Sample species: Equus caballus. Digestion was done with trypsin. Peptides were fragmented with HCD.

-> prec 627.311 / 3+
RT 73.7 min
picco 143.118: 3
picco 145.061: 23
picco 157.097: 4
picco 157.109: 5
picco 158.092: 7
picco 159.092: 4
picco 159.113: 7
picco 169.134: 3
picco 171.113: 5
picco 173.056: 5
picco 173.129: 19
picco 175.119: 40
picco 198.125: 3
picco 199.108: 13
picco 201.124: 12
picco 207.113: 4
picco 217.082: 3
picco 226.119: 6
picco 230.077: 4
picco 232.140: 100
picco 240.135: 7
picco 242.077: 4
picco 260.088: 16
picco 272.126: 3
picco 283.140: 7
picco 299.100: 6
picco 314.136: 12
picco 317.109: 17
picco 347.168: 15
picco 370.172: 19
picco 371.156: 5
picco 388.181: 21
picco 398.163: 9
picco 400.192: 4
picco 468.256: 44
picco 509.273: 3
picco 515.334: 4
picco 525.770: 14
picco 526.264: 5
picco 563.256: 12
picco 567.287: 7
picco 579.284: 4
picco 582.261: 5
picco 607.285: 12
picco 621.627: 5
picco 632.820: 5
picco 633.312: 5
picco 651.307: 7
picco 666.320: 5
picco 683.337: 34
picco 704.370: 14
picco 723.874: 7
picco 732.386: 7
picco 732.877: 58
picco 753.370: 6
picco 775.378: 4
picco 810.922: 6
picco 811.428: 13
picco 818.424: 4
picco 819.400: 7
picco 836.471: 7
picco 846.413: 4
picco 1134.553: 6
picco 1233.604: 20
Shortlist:
* SGDGVVTVDDLRGVYN(deam)GR 99%
Theoretical neutral mass: 1878.9072 Da | Bonds covered: 12 of 17 | Precursor neutral mass: 1878.911 Da | Order taken from the database: S1-G2, V8-D9, L11-R12, G13-Y15
Ions assigned: y1 at 175.119; y2 at 232.140; y3 at 347.168; y6 at 666.320; y8²⁺ at 468.256; y9²⁺ at 525.770; y11²⁺ at 632.820; y12²⁺ at 683.337; y13²⁺ at 732.877; y15²⁺ at 810.922; b2 at 145.061; b3 at 260.088; b4 at 317.109; y1-H2O at 157.109; y1-NH3 at 158.092; y13-H2O²⁺ at 723.874; b3-H2O at 242.077; b4-H2O at 299.100; b5-H2O at 398.163; GV internal at 157.097; GD internal at 173.056; VT-CO internal at 173.129; VT internal at 201.124; GDG internal at 230.077; DGV internal at 272.126